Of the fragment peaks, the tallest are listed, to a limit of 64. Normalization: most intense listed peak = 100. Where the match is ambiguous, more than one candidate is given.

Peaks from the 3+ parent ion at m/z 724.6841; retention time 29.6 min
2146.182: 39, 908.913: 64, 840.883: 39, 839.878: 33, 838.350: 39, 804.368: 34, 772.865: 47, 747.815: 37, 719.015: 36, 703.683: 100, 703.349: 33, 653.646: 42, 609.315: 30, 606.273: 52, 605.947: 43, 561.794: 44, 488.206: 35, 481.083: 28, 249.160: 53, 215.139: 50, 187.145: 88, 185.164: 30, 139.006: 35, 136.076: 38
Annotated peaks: 187.145 [a2] | 215.139 [b2] | 488.206 [y8++] | 703.349 [precursor-CH4SO+++] | 719.015 [precursor-NH3+++] | 747.815 [y13++] | 804.368 [y14++] | 838.350 [y7] | 839.878 [y15++]
Assignment: TLAAHALSIFGDHGDVM(+15.99)AC(+71.04)R
Probability: 0.35
Other candidates: another sequence or form (0.65)
Observed mass: 2171.030 Da

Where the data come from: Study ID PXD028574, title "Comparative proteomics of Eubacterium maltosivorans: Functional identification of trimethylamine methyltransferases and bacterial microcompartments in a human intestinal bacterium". Species sampled: Eubacterium maltosivorans. Conditions of this sample: material: cells; medium: basal medium with 2.5 g/L peptone and 2.5 g/L yeast extract; treatment: carnitine; dose: 20 mM; time: late exponential phase. The sample was digested using trypsin. The instrument was Orbitrap Exploris 480, and the fragmentation method was HCD.